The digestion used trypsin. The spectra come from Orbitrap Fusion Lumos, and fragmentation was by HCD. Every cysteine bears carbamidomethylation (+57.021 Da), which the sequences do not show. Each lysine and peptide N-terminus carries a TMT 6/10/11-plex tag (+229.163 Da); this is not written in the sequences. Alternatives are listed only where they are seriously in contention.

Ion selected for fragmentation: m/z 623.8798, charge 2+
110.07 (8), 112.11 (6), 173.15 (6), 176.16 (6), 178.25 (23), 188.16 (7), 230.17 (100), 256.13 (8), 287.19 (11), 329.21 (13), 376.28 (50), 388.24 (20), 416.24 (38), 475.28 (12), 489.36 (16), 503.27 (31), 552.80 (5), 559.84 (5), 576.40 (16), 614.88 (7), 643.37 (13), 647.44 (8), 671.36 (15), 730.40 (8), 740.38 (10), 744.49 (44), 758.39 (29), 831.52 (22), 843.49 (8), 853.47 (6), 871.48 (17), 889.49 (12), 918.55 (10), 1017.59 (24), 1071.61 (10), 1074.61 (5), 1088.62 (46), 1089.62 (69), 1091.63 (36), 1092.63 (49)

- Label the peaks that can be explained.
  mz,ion
230.17,whole tag
256.13,internal SPA
287.19,b1
376.28,y1
388.24,a2
416.24,b2
475.28,a3
489.36,y2
503.27,b3
576.40,y3
614.88,prec-H2O 2+
643.37,a5
647.44,y4
671.36,b5
730.40,a6
740.38,b6-H2O
744.49,y5
758.39,b6
831.52,y6
843.49,a7
853.47,b7-H2O
871.48,b7

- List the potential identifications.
  GESPASLK
Assignment confidence: secure
Competing matches: none close

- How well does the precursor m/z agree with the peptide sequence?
  Error in ppm: +9.3 (calculated m/z 623.8740).

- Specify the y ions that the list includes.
  y1, y2, y3, y4, y5 and y6.

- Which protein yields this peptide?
  Uncharacterized protein (Dhaf_2879, B8FXI3), residues 137 to 144.

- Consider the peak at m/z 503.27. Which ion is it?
  That peak, m/z 503.27, is b3: the first 3 residues (GES), charge 1+.